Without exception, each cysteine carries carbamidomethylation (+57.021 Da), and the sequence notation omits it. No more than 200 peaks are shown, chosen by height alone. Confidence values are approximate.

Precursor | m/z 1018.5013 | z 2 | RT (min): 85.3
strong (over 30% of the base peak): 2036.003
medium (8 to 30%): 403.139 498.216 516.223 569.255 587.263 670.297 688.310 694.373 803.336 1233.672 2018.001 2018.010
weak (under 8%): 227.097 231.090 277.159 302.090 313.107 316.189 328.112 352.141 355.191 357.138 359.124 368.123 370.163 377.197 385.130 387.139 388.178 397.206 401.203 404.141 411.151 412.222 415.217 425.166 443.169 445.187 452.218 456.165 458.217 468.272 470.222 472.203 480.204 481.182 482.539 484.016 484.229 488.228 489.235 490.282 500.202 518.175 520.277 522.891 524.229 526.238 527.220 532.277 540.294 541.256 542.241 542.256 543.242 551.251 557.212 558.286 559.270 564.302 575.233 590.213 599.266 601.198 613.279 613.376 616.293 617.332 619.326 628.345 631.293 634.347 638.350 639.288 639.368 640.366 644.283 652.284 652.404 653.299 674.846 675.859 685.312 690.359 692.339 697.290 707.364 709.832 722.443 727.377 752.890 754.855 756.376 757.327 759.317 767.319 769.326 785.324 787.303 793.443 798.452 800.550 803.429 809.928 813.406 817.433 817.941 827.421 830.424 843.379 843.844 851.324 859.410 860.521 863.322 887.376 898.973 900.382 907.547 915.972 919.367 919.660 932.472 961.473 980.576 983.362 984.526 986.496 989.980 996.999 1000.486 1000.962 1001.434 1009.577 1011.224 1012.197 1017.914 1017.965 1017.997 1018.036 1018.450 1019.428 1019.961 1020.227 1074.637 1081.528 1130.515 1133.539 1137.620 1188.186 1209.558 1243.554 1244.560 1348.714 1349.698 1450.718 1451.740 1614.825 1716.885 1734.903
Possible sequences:
1) GDETIATDPETLVGFLTEK	almost certain, 99%
Formula: C89H142N20O34
Termini: one end was not made by the enzyme
Residues the ladder does not order: E10-L12, G14-F15, T17-K19
Peak labels: 302.090 -> b3 | 377.197 -> y3 | 385.130 -> b4-H2O | 401.203 -> internal-IATD | 403.139 -> b4 | 404.141 -> b4 isotope | 415.217 -> internal-ETIA | 488.228 -> a5 | 489.235 -> a5 isotope | 490.282 -> y4 | 498.216 -> b5-H2O | 516.223 -> b5 | 540.294 -> internal-PETLV | 559.270 -> a6 | 569.255 -> b6-H2O | 587.263 -> b6 | 617.332 -> y11++ | 670.297 -> b7-H2O | 674.846 -> y12++ | 688.310 -> b7 | 694.373 -> y6 | 785.324 -> b8-H2O | 793.443 -> y7 | 803.336 -> b8 | 817.433 -> y15++ | 900.382 -> b9 | 932.472 -> y17++ | 989.980 -> y18++ | 1233.672 -> y11 | 1243.554 -> b12 | 1244.560 -> b12 isotope | 1348.714 -> y12 | 1716.885 -> y16-H2O | 1734.903 -> y16

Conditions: Proteolysis was carried out with trypsin.